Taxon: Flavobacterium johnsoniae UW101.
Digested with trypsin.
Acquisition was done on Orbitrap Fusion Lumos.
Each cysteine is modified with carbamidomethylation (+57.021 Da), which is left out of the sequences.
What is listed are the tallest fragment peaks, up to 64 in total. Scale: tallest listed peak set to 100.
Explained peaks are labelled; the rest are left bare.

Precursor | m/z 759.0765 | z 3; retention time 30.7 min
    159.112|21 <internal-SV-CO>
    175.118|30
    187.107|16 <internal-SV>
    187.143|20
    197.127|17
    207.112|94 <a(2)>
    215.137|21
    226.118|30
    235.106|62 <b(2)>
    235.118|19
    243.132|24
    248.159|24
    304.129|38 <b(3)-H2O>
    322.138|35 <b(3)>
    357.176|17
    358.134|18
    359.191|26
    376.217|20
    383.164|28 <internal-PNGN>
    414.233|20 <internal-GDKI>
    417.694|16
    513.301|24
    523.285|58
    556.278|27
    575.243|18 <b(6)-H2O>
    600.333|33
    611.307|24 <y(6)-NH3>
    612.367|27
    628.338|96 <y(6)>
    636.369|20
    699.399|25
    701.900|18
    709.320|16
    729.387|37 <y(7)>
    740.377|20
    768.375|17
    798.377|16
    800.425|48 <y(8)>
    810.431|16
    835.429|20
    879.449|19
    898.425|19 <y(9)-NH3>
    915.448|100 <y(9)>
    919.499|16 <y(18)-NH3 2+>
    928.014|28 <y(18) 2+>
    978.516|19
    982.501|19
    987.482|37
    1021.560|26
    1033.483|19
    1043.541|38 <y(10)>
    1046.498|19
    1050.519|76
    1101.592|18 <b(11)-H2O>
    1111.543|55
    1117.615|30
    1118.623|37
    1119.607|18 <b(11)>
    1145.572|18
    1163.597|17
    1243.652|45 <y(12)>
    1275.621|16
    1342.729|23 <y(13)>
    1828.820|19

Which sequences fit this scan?
YASVGDKIVVSIKDATPNGNVK (confidence 0.99)
Probable second peptide in the scan: ANKGPHYTLEIGNDQIFQTK (3+), giving 248.159 y(2), 376.217 y(3), 523.285 y(4), 636.369 y(5), 768.375 b(7), 879.449 y(7), 982.501 b(9), 1050.519 y(9), 1111.543 b(10), 1163.597 y(10)